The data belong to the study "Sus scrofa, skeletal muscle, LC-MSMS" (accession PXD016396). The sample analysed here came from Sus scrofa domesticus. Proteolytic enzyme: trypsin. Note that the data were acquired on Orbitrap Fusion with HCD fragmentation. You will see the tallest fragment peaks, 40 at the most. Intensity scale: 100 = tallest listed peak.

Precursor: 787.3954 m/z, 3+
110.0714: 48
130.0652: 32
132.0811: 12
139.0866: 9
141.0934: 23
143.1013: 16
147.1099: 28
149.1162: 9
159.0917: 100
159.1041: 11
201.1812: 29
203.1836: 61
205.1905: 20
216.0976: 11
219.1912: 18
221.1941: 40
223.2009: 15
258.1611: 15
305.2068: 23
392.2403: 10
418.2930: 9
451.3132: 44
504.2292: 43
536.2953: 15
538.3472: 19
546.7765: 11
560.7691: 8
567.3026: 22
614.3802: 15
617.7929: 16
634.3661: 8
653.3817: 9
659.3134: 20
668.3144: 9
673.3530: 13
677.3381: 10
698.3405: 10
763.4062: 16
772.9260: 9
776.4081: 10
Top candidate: (itraq8)-FDMHGDINTIVC(cam)N(deam)SK(itraq8)
Estimated probability: 0.95
Formula: C87[13C]14H162N26[15N]2O32S2
Error: -5.0 ppm
Matched intensity: 29%
Bonds covered: 9 of 14
Order not fixed by the main ion series: F1-D2, H4-D6, I10-C12
Peak labels: [(110.0714, "imm H"), (451.3132, "y1"), (504.2292, "b6++"), (567.3026, "b2"), (659.3134, "b9-H2O++"), (538.3472, "y2"), (617.7929, "b8++"), (698.3405, "b3"), (653.3817, "y3"), (668.3144, "b9++"), (560.7691, "b7++")]